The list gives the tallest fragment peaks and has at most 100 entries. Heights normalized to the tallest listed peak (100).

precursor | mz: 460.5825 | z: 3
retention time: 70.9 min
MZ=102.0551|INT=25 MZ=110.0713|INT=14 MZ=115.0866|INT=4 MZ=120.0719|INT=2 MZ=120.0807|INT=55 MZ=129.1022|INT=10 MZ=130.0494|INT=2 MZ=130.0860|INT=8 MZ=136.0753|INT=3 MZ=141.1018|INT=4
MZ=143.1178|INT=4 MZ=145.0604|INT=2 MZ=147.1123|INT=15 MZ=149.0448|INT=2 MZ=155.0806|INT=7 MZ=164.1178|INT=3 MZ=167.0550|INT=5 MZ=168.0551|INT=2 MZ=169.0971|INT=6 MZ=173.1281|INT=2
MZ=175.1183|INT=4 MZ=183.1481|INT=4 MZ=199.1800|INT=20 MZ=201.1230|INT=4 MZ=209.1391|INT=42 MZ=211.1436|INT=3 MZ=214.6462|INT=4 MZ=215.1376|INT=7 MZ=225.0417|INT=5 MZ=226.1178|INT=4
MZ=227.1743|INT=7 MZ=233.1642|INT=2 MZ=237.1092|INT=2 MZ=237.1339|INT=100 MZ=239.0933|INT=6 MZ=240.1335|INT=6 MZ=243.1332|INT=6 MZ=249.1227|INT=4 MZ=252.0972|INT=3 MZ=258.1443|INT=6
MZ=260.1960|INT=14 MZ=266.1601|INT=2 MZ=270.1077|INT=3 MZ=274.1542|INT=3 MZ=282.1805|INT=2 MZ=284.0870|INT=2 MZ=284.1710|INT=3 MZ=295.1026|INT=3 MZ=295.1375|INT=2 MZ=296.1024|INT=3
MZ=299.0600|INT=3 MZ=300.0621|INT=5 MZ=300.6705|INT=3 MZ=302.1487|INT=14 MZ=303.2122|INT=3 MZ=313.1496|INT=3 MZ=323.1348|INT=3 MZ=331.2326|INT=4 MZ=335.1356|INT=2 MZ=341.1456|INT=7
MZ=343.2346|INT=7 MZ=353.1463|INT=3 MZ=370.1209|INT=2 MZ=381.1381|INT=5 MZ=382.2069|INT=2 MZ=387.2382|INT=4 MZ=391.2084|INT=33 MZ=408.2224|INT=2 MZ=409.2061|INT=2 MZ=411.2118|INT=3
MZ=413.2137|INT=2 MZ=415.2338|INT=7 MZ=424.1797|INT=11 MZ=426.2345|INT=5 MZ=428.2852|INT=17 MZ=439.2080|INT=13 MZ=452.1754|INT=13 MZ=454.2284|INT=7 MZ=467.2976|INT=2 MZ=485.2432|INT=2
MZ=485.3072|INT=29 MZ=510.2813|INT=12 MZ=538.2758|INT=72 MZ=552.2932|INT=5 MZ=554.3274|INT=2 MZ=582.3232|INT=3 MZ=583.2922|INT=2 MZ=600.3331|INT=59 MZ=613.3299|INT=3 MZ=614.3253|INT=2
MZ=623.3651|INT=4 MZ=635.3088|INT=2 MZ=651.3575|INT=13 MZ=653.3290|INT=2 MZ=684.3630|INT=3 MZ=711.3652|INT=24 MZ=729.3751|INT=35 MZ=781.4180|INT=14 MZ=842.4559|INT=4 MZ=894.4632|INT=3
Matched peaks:
* 147.1123 = y1 +K
* 260.1960 = y2 +L
* 331.2326 = y3 +A
* 428.2852 = y4 +P
* 214.6462 = y4²⁺
* 485.3072 = y5 +G
* 600.3331 = y6 +N[Deamidated]
* 300.6705 = y6²⁺
* 729.3751 = y7 +E
* 842.4559 = y8 +L
* 237.1339 = b2 +HV
* 391.2084 = b4 +PG
* 538.2758 = b5 +F
* 651.3575 = b6 +L
* 129.1022 = y1-H2O
* 130.0860 = y1-NH3
* 711.3652 = y7-H2O
* 613.3299 = y12-NH3²⁺
* 439.2080 = b8-H2O²⁺
* 209.1391 = a2
* 510.2813 = a5
* 623.3651 = a6
* 141.1018 = PA-CO internal
* 155.0806 = PG internal
* 169.0971 = PA internal
* 215.1376 = LE-CO internal
* 226.1178 = GPA internal
* 243.1332 = LE internal
* 270.1077 = N[Deamidated]GP internal
* 282.1805 = PAL internal
* 302.1487 = PGF internal
* 341.1456 = N[Deamidated]GPA internal
* 415.2338 = PGFL internal
* 102.0551 = Imm-E
* 110.0713 = Imm-H
* 120.0807 = Imm-F
Possible peptides: {"HVPGFLEN[Deamidated]GPALK": 0.99}
Mods: deamidation on N8 | Molecular formula: C64H98N16O18 | Calculated mass: 1378.7245 Da | Precursor error: +0.8 ppm | Explained intensity: 73% | Backbone bonds with an ion: 10 of 12 | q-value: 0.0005 | Order not fixed by the main ion series: H1-V2, P3-G4

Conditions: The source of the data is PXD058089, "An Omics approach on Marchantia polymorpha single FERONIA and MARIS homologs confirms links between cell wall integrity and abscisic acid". Species sampled: Marchantia polymorpha. Conditions of this sample: run type: fraction series; material: thallus with rhizoids; pooled conditions: Tak-1, Tak-2, Mpfer-1, Mpmri-1; extract: strong cation exchange fractionation; fraction: SCX fraction 8. Protease for the digest: trypsin. Run on Q Exactive Plus, fragmented with HCD.